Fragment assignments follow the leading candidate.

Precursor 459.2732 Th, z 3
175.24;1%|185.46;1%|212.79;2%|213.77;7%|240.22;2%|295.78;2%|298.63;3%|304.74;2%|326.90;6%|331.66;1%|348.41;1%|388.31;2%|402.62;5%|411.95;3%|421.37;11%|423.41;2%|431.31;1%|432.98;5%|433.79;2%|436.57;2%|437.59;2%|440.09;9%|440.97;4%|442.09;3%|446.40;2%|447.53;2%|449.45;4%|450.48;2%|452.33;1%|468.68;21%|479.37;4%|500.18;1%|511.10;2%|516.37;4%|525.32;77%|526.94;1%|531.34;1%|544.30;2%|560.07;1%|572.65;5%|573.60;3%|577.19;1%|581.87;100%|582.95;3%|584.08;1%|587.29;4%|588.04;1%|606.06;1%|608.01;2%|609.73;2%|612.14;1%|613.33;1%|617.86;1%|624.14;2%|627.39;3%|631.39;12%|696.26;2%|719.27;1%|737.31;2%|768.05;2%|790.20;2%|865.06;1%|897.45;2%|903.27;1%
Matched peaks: 608.01 (y5+) | 432.98 (y7++ +KE) | 468.68 (y8++ +A) | 525.32 (y9++ +L) | 581.87 (y10++ +I) | 631.39 (y11++ +V) | 421.37 (y11+++) | 213.77 (b3+ +GGV) | 326.90 (b4+ +I) | 440.09 (b5+ +L) | 897.45 (b9+) | 572.65 (y10-H2O++)
Putative peptide: GGVILAKEEFGKK
Certainty: near certain, 99%
Lower-ranked matches: nothing close
Mass error: +7.7 ppm | Cleavages seen: 7 of 12 | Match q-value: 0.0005 | Species: Trichococcus patagoniensis | Observed mass: 1374.798 Da | Order not shown by the fragments: K7-E8, F10-K13

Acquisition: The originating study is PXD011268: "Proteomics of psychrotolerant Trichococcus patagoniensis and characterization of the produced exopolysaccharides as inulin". The origin of the sample is Trichococcus patagoniensis. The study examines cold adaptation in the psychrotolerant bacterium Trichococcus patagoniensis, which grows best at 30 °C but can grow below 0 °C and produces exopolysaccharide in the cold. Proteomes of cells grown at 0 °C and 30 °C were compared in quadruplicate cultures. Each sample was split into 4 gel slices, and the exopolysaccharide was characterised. The sample: strain: DSM 18806T; material: cells; treatment: growth at 0 °C; extract: French press lysate, in-gel tryptic digest; fraction: gel slice c. Enzyme used for proteolysis: trypsin. Acquisition: CID on LTQ Orbitrap. MS2 resolution: low (0.5 m/z tolerance).